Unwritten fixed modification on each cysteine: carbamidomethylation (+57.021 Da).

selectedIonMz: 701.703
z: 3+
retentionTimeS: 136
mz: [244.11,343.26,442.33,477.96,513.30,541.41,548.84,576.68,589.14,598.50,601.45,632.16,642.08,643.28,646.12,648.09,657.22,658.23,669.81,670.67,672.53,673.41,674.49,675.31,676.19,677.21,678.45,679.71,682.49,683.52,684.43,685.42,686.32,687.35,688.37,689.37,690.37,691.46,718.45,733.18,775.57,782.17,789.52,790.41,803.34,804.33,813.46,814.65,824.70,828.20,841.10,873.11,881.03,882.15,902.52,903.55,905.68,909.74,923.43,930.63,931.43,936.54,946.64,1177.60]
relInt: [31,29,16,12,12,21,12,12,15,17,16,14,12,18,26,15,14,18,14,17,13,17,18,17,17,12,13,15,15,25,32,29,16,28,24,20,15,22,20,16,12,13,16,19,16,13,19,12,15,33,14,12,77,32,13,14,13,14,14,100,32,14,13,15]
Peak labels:
  244.11 y2 +PK
  343.26 y3 +V
  813.46 y7
  601.45 y10++ +CDL
  782.17 y13++ +FTI
  442.33 b4
  541.41 b5 +V
  789.52 b7 +FT
  902.52 b8 +I
  1177.60 b10 +CD
  646.12 b11++ +L
  824.70 b14++ +LDE
  930.63 b16++ +IV
  881.03 y15++ or b15++
  814.65 y7 iso1
Call: NLDVVFTICDLLDEIVPK - confident
Modifications: only the fixed ones; Formula: C95H155N21O30S; Calculated mass: 2102.0969 Da; Intensity explained: 33%; Bonds covered: 9 of 17; Measured neutral mass: 2102.087 Da

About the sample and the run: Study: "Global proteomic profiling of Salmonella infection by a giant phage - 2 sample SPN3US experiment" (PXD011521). The digestion used trypsin. Recorded on LTQ Orbitrap Velos. MS2 resolution: low (0.5 m/z tolerance).